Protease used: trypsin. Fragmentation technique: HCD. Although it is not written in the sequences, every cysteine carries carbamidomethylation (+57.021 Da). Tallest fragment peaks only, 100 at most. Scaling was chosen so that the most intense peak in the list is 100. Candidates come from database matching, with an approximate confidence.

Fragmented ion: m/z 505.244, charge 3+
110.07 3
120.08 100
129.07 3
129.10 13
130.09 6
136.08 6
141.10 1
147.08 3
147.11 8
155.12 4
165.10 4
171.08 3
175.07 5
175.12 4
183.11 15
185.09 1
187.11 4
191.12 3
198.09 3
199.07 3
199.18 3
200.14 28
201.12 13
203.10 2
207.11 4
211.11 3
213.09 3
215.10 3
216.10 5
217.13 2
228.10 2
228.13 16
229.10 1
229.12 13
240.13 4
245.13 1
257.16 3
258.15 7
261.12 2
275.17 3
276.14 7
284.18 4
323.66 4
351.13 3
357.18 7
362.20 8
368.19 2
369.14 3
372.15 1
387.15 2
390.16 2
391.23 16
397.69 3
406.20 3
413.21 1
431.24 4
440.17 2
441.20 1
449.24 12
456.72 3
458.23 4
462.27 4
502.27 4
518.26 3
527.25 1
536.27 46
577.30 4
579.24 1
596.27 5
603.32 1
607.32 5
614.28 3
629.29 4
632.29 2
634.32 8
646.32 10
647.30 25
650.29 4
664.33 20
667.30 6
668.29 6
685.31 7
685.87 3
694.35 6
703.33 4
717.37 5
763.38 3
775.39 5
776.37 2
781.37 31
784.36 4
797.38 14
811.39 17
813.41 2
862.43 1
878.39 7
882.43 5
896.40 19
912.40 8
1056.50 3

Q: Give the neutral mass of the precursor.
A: M = (m/z − 1.00728) × 3 = 1512.710 Da.

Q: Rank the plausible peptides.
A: NLETSSAFQSSSQK
Confidence: 0.99

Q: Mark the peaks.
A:
* 120.08 = immonium F
* 129.10 = y1-H2O
* 130.09 = y1-NH3
* 147.08 = SS-CO internal
* 147.11 = y1
* 175.07 = SS internal
* 198.09 = QS-H2O internal
* 200.14 = a2
* 211.11 = b2-NH3
* 216.10 = QS internal
* 228.13 = b2
* 257.16 = y2-H2O
* 258.15 = y2-NH3
* 275.17 = y2
* 276.14 = FQ internal
* 323.66 = y6-H2O^2
* 357.18 = b3
* 362.20 = y3
* 390.16 = QSSS internal
* 397.69 = y7-NH3^2
* 406.20 = y7^2
* 441.20 = b4-NH3
* 449.24 = y4
* 458.23 = b4
* 527.25 = b5-H2O
* 536.27 = y5
* 614.28 = b6-H2O
* 632.29 = b6
* 646.32 = y6-H2O
* 647.30 = y6-NH3
* 664.33 = y6
* 685.31 = b7-H2O
* 703.33 = b7
* 811.39 = y7
* 882.43 = y8
* 1056.50 = y10

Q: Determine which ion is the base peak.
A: Peak m/z 120.08 -> immonium F: the immonium ion of phenylalanine.

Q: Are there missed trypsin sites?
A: Zero.

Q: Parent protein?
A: Zinc finger protein 281 (ZNF281, Q9Y2X9), residues 774 to 787.

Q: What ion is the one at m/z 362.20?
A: Identity of m/z 362.20: y3 - the last 3 residues (SQK), charge 1+.